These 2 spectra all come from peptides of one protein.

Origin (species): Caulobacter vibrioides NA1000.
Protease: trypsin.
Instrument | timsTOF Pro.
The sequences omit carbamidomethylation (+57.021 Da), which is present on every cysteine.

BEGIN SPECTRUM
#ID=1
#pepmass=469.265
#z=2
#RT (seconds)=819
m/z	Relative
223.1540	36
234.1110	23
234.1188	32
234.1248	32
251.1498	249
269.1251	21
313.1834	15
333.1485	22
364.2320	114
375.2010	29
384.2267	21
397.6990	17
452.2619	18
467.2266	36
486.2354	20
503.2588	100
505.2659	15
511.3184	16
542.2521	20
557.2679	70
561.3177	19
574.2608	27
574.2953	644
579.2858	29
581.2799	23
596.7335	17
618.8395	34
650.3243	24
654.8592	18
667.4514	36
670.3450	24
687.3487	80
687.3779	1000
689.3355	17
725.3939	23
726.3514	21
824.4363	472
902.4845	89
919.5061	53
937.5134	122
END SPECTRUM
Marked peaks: 223.1540 is a2; 251.1498 is b2; 364.2320 is b3; 375.2010 is y3; 384.2267 is internal LAQA; 486.2354 is y4-NH3; 503.2588 is y4; 557.2679 is y5-NH3; 574.2953 is y5; 670.3450 is y6-NH3; 687.3779 is y6; 824.4363 is y7
Matches:
1. LHLAQAER (prob. 0.99)

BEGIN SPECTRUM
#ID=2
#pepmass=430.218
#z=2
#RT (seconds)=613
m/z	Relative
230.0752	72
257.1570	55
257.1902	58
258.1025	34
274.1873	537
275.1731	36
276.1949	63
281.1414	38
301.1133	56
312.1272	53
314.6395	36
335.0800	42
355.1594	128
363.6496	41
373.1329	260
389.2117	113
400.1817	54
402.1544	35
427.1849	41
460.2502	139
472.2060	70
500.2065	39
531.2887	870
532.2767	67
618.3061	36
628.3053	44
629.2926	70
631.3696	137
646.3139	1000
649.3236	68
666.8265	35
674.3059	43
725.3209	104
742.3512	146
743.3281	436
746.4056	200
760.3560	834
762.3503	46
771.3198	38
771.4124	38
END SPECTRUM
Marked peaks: 230.0752 is internal ND; 257.1570 is y2-NH3; 274.1873 is y2; 301.1133 is internal NDA; 373.1329 is internal DAAD; 389.2117 is y3; 400.1817 is b4; 460.2502 is y4; 531.2887 is y5; 628.3053 is y6-H2O; 629.2926 is y6-NH3; 646.3139 is y6; 742.3512 is y7-H2O; 743.3281 is y7-NH3; 760.3560 is y7
Matches:
1. VNDAADVR (prob. 0.99)

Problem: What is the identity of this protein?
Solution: Citrate lyase beta chain/citryl-CoA lyase subunit (CCNA_03774, A0A0H3CCF9).

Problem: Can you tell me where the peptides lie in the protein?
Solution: VNDAADVR (101-108), LHLAQAER (273-280).

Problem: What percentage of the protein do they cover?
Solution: Coverage: 16 of 295 residues, 5%.